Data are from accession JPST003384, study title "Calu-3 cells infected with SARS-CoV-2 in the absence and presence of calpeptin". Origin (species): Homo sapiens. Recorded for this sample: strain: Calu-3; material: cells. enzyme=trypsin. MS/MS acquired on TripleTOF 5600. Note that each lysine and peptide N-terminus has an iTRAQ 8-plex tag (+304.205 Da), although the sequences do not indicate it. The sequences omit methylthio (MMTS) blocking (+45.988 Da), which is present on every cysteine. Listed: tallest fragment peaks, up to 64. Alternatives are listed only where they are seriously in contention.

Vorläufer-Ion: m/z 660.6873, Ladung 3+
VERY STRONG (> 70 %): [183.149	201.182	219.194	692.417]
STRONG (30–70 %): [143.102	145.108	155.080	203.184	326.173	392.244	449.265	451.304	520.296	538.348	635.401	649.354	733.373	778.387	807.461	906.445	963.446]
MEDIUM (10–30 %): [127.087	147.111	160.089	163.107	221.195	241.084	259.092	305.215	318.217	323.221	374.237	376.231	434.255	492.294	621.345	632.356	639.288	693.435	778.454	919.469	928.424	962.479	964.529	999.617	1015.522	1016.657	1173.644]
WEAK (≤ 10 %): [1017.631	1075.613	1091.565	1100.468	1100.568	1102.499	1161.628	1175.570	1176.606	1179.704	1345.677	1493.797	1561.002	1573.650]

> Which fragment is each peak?
* 538.348 = y2 +SK
* 635.401 = y3 +P
* 692.417 = y4 +G
* 392.244 = b1 +S
* 449.265 = b2 +G
* 520.296 = b3 +A
* 778.387 = b5 +EE
* 906.445 = b6 +Q
* 326.173 = int PID

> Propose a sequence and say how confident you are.
SGAEEQGPIDGPSK (0.99)

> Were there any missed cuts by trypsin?
No, none.

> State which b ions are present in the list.
b1, b2, b3, b5 and b6.

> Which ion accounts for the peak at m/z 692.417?
At m/z 692.417 the ion is y4, which denotes the last 4 residues (GPSK), charge 1+.